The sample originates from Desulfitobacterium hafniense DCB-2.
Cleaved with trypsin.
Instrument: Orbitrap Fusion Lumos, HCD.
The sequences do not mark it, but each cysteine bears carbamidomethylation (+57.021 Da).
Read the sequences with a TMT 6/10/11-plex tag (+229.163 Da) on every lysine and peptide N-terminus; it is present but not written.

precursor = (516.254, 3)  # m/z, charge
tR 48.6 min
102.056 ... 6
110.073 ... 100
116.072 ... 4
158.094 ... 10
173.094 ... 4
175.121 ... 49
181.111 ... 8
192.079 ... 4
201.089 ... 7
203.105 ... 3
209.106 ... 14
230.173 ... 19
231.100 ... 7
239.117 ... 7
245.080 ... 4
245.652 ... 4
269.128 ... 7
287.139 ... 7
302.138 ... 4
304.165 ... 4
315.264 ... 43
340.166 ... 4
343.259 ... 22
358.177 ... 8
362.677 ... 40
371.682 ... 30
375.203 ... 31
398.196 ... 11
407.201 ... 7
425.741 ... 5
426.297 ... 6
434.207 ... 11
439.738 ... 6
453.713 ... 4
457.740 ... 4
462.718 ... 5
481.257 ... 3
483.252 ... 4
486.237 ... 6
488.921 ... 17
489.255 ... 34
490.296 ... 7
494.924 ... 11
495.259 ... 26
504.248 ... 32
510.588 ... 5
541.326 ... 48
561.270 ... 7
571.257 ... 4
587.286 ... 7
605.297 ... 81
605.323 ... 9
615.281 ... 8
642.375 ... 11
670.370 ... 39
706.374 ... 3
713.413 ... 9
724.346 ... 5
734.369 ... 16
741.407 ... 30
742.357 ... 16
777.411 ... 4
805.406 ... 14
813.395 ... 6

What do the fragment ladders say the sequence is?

With a charge of 3+, the precursor at m/z 516.254 amounts to 1545.740 Da as a neutral molecule.

y ladder, starting at 19.018 for water plus a proton, read from the C-terminus:
y1 175.121: +156.103 = R
y2 304.165: +129.044 = E
y3 375.203: +71.038 = A
y4 504.248: +129.045 = E
y5 605.297: +101.049 = T
y6 742.357: +137.060 = H
y7 813.395: +71.038 = A
MH+ - last y ion: 733.35 = residues not identified by this step

b series read N-terminus first; origin at a proton (1.007):
b1 343.259: +342.252 = L/I with the terminal +229.16
b2 490.296: +147.037 = M(+15.99)
b3 605.323: +115.027 = D
b4 734.369: +129.046 = E
b5 805.406: +71.037 = A

The peptide matched here is IM(+15.99)DEAHTEAER; its mass is calculated as 1545.730 Da. Telling L from I takes more than these masses.

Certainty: 99%
Assignments:
110.07	imm H
605.30	y(5)
175.12	y(1)
541.33	b(3)-CH4SO
315.26	a(1)
362.68	y(6)-H2O^2+
670.37	b(4)-CH4SO
504.25	y(4)
375.20	y(3)
371.68	y(6)^2+
741.41	b(5)-CH4SO
343.26	b(1)
230.17	intact tag
734.37	b(4)
742.36	y(6)
209.11	internal AH
805.41	b(5)
494.92	p-CH4SO^3+
398.20	y(7)-H2O^2+
158.09	y(1)-NH3
605.32	b(3)
358.18	y(3)-NH3
181.11	internal AH-CO
231.10	internal TE
239.12	internal HT
587.29	y(5)-H2O
407.20	y(7)^2+
201.09	internal EA
287.14	y(2)-NH3
490.30	b(2)
486.24	y(4)-H2O
102.06	imm E
426.30	b(2)-CH4SO
813.40	y(7)
462.72	y(8)-H2O^2+
724.35	y(6)-H2O
302.14	internal TEA
777.41	a(5)
245.08	internal DE
304.17	y(2)
173.09	internal EA-CO
706.37	a(4)
203.11	internal TE-CO